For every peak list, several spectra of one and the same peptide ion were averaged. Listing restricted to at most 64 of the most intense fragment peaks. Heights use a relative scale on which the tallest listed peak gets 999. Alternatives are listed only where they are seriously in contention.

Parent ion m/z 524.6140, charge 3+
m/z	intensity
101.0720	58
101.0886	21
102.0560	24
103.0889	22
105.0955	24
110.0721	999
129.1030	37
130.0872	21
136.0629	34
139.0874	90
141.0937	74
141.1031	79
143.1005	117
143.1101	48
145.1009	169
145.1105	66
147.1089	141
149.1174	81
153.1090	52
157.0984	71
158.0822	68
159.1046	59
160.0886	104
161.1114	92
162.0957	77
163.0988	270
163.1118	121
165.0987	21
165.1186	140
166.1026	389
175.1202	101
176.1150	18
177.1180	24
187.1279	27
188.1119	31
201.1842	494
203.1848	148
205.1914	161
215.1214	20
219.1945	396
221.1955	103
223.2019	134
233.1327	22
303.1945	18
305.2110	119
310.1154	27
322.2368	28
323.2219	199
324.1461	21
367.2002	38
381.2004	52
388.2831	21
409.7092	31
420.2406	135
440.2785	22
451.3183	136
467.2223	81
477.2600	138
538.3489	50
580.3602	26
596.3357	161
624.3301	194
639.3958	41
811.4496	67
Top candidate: [iTRAQ8plex]-DGFHGDTSK[iTRAQ8plex] (99%)
PTMs: an iTRAQ 8-plex tag on the N-terminus and an iTRAQ 8-plex tag on K9 | Calculated mass: 1570.8201 Da | Explained intensity: 33% | Protein match: Methionine aminopeptidase (map, P0AE18) | Residues: 103-111 | Species: Escherichia coli | Order not shown by the fragments: none
Matched peaks:
451.3183,y(1)
538.3489,y(2)
639.3958,y(3)
811.4496,y(5)
420.2406,b(1)
477.2600,b(2)
624.3301,b(3)
381.2004,b(4)(2+)
409.7092,b(5)(2+)
467.2223,b(6)(2+)
596.3357,a(3)
310.1154,internal-HGD
110.0721,immonium H
305.2110,whole tag

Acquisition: The sample analysed here came from Escherichia coli. Fragmentation technique: HCD.